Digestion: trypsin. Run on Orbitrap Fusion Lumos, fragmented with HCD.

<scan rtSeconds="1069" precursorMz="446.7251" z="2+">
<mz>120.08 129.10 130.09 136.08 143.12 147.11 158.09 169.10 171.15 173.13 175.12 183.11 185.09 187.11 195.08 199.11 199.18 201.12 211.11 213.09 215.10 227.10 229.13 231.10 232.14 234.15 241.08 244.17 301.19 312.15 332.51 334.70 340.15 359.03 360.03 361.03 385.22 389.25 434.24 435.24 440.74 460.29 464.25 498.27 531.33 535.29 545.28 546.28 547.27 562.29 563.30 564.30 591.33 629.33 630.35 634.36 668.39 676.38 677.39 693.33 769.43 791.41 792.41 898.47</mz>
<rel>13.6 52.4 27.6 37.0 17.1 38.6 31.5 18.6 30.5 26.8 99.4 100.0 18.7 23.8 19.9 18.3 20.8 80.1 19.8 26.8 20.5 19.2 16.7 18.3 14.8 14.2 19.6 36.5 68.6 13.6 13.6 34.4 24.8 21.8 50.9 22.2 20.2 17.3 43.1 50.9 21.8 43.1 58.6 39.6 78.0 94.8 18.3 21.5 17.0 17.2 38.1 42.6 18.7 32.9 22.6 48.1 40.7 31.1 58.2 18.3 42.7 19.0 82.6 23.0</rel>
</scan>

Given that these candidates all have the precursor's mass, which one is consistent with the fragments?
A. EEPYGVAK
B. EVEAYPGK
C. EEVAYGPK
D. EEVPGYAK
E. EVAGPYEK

EEVAYGPK, option C. Matching b and y ions: 2 for A, 4 for B, 6 for C, 3 for D and 1 for E.

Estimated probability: 0.99
Marked peaks: 147.11 = y1 | 244.17 = y2 | 301.19 = y3 | 464.25 = y4 | 535.29 = y5 | 634.36 = y6 | 129.10 = y1-H2O | 130.09 = y1-NH3 | 241.08 = b2-H2O | 340.15 = b3-H2O | 231.10 = a2 | 136.08 = immonium Y
Likely co-fragmented peptide: EVDPETHAAITR, charge 3, m/z 446.89; its peaks: 175.12 = y1 | 389.25 = y3 | 460.29 = y4 | 531.33 = y5 | 668.39 = y6 | 769.43 = y7 | 898.47 = y8